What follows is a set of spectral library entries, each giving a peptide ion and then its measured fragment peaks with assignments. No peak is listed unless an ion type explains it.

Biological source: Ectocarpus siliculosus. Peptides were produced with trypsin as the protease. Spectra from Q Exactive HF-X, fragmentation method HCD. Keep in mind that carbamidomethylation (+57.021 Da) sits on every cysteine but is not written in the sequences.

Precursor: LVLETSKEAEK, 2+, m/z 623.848
	86.0971/36% "imm. L/I"
	102.0551/4% "imm. E"
	129.1026/21% "y1-H2O"
	130.0867/8% "y1-NH3"
	147.1131/22% "y1"
	185.1652/100% "a2"
	213.1600/73% "b2"
	215.1396/10% "int LE-CO"
	243.1337/13% "int LE"
	326.2453/9% "b3"
	347.1919/5% "y3"
	396.7068/4% "y7++"
	452.2254/8% "y8-H2O++"
	461.2310/6% "y8++"
	476.2356/6% "y4"
	508.7667/8% "y9-H2O++"
	517.7726/58% "y9++"
	567.3068/19% "y10++"
	604.3257/4% "y5"
	691.3621/12% "y6"
	792.4121/31% "y7"
	903.4386/7% "y8-H2O"
	921.4528/30% "y8"
	1016.5269/5% "y9-H2O"
	1034.5365/61% "y9"
Probability correct: 99%

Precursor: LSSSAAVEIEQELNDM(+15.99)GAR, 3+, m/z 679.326
	173.1287/55% "a2"
	175.1194/48% "y1"
	201.1234/54% "b2"
	242.1504/44% "int AAV"
	303.1774/30% "y3"
	450.2126/46% "y4"
	516.2304/30% "y9-H2O++"
	517.2622/31% "b6"
	565.2378/55% "y5"
	615.2831/69% "y6-CH4SO"
	728.3657/64% "y7-CH4SO"
	745.3722/43% "b8"
	792.3651/100% "y7"
	857.4103/43% "y8-CH4SO"
	921.4089/72% "y8"
	1049.4674/43% "y9"
	1178.5115/35% "y10"
Probability correct: 99%

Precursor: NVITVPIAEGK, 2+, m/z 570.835
	84.0451/6% "imm. E-H2O"
	84.0815/8% "imm. K-NH3"
	86.0972/52% "imm. L/I"
	102.0556/7% "imm. E"
	129.1027/12% "y1-H2O"
	147.1132/8% "y1"
	186.1241/100% "a2"
	204.1349/5% "y2"
	214.1191/55% "b2"
	282.1814/6% "int PIA"
	327.2020/8% "b3"
	404.2143/11% "y4"
	411.2224/9% "b4-NH3"
	614.3517/40% "y6"
	713.4227/7% "y7"
	814.4686/14% "y8"
	927.5534/17% "y9"
Probability correct: 99%